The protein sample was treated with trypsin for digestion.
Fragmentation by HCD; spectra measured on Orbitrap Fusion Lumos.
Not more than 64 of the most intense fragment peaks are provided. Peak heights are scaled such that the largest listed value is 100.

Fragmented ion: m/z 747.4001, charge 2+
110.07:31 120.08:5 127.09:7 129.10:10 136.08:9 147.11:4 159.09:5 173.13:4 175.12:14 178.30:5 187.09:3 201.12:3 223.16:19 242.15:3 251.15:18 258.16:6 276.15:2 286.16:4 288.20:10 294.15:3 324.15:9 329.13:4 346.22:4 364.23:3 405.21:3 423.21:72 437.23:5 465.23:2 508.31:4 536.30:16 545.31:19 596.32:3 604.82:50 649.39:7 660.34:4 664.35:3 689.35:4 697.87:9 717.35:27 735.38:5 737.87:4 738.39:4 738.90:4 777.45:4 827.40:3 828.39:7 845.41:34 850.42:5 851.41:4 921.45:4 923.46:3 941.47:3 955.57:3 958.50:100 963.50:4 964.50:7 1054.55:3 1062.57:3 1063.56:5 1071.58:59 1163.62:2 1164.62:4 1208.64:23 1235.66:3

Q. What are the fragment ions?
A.
| m/z | ion |
|---|---|
| 958.50 | y8 |
| 423.21 | b3 |
| 1071.58 | y9 |
| 604.82 | y10^2+ |
| 845.41 | y7 |
| 110.07 | imm. H |
| 717.35 | y6 |
| 1208.64 | y10 |
| 545.31 | y4 |
| 223.16 | internal HI-28 |
| 251.15 | internal HI |
| 536.30 | b4 |
| 175.12 | y1 |
| 288.20 | y2 |
| 697.87 | y11^2+ |
| 324.15 | internal WH |
| 649.39 | b5 |
| 828.39 | y7-17 |
| 258.16 | a2 |
| 159.09 | imm. W |
| 437.23 | internal WHI |
| 738.39 | parent-18^2+ |
| 689.35 | y11-17^2+ |
| 777.45 | b6 |
| 660.34 | y5 |
| 286.16 | b2 |
| 508.31 | a4 |
| 405.21 | b3-18 |
| 596.32 | y10-17^2+ |
| 827.40 | y7-18 |
| 364.23 | internal HIL |
| 941.47 | y8-17 |
| 1054.55 | y9-17 |
| 242.15 | internal LQ |

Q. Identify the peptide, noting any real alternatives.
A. VWHILQGDQELR (0.99)

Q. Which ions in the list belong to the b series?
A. b2, b3, b4, b5 and b6.

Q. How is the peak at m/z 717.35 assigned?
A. That's y6 at m/z 717.35, in other words the last 6 residues (GDQELR), charge 1+.